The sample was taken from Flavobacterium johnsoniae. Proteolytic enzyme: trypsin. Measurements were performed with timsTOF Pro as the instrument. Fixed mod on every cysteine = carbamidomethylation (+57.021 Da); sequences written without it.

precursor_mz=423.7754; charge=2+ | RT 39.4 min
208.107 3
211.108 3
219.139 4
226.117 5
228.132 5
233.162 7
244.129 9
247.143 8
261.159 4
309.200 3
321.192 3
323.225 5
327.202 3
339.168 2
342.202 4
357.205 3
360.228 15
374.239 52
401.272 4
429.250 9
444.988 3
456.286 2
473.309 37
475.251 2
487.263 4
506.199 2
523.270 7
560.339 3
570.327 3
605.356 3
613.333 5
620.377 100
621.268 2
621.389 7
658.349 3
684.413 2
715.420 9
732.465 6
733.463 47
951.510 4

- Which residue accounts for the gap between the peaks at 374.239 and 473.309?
  The residue matching the gap of 99.070 is valine (V), residue mass 99.068.

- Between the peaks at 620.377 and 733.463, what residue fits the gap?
  The two peaks differ by 113.086; this matches leucine or isoleucine (L/I), residue mass 113.084.

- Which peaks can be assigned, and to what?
  261.16 (y2) | 620.38 (y5) | 733.46 (y6) | 374.24 (b3) | 473.31 (b4) | 244.13 (y2-NH3) | 456.29 (y4-NH3) | 247.14 (int. FV) | 327.20 (int. VLN) | 360.23 (int. LFV)

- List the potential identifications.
  ILFVLNK
Posterior probability: 99%

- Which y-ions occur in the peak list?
  y2, y5 and y6.

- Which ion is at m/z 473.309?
  The signal at m/z 473.309 is annotated b4: the first 4 residues (ILFV), charge 1+.

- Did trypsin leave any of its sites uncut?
  No missed sites.

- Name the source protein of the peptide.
  Uncharacterized protein (Fjoh_0344, A5FN39), residues 3 to 9.